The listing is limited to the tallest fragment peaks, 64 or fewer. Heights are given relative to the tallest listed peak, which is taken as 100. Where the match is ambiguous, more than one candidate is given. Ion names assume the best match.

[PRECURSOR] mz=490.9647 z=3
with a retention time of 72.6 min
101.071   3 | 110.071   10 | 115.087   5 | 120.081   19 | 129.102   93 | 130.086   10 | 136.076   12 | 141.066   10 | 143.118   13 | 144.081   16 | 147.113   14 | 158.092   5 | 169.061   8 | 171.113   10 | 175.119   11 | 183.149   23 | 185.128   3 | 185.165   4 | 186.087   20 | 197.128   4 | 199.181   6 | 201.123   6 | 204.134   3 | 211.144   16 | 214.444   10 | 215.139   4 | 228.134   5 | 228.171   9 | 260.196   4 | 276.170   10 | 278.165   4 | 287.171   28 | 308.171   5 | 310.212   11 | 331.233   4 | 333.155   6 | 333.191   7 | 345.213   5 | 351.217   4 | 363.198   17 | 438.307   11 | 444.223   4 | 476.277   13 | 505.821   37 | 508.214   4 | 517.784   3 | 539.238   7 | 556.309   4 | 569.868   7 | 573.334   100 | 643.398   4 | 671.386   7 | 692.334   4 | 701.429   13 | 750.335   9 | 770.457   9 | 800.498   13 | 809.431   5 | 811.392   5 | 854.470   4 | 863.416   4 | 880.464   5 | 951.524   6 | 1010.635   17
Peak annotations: 175.119 (y1 +R), 363.198 (y3 +TS), 476.277 (y4 +L), 573.334 (y5 +P), 287.171 (y5²⁺), 701.429 (y6 +K), 351.217 (y6²⁺), 800.498 (y7 +V), 1010.635 (y9 +PI), 505.821 (y9²⁺), 569.868 (y10²⁺ +K), 643.398 (y11²⁺ +F), 186.087 (b2 +AN), 333.155 (b3 +F), 671.386 (b6 +KPI), 770.457 (b7 +V), 556.309 (y5-NH3), 278.165 (y5-H2O²⁺), 169.061 (b2-NH3), 444.223 (b4-NH3), 158.092 (a2), 183.149 (internal-PI-CO), 197.128 (internal-LT-H2O), 211.144 (internal-PI), 215.139 (internal-LT), 228.171 (internal-VK), 276.170 (internal-FK), 310.212 (internal-PIV), 438.307 (internal-KPIV), 120.081 (imm F)
Best match: ANFKPIVKPLTSR [0.99]
Formula: C68H115N19O17
Monoisotopic mass: 1469.8718 Da
Precursor error: +0.3 ppm
Matched intensity: 58%
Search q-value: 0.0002

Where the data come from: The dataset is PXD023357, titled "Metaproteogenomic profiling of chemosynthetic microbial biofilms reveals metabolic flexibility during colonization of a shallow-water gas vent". Sample details: organism: microbial mat metagenome (Epsilon- and Gammaproteobacteria); material: filamentous microbial biofilm; setting: shallow-water marine gas vent, about 3 m depth; extract: total protein, Laemmli buffer and urea, in-gel trypsin digest; method: label-free nanoLC-MS/MS, C18, Q Exactive HF, data-dependent acquisition. The protein sample was treated with trypsin for digestion.